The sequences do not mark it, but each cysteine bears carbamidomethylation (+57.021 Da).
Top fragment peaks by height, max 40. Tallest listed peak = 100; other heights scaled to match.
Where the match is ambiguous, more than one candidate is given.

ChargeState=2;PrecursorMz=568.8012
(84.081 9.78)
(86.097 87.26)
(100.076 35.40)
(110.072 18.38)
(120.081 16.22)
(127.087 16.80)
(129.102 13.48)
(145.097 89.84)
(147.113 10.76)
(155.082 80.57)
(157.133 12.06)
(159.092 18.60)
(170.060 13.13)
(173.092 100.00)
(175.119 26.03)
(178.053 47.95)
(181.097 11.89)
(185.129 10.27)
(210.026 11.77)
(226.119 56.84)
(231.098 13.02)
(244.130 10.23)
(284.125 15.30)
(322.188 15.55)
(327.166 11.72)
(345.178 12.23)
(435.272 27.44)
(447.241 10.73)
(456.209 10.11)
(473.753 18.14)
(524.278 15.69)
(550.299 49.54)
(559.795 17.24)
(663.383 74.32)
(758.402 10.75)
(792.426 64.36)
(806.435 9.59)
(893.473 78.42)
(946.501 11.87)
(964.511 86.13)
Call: ATATEIDLFR - 0.99
Mods: none
Molecular formula: C50H81N13O17
Precursor mass error: +0.4 ppm
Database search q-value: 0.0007
Source protein: U5 small nuclear ribonucleoprotein 200 kDa helicase (WBGene00276775, A0A8R1UUD4)
Taxon: Pristionchus pacificus
Neutral mass: 1135.588 Da
Residues whose order the peaks leave open: A1-T2
Peak labels: 175.119 = y1 +R | 322.188 = y2 +F | 435.272 = y3 +L | 550.299 = y4 +D | 663.383 = y5 +I | 792.426 = y6 +E | 893.473 = y7 +T | 447.241 = y7²⁺ | 964.511 = y8 +A | 173.092 = b2 +AT | 244.130 = b3 +A | 345.178 = b4 +T | 946.501 = y8-H2O | 473.753 = y8-H2O²⁺ | 524.278 = y9-H2O²⁺ | 155.082 = b2-H2O | 226.119 = b3-H2O | 327.166 = b4-H2O | 456.209 = b5-H2O | 145.097 = a2 | 559.795 = prec-H2O²⁺ | 231.098 = internal TE | 86.097 = imm L/I | 120.081 = imm F

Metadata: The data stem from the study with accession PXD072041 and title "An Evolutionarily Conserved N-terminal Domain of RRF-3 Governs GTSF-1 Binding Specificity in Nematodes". The study covers Caenorhabditis briggsae and Pristionchus pacificus. Experimental condition: material: whole animals (gravid adults); genotype: wild type; treatment: IgG control (rabbit IgG); time: adult; extract: immunoprecipitation. Proteolysis was carried out with trypsin. Spectra from Q Exactive Plus, fragmentation method HCD.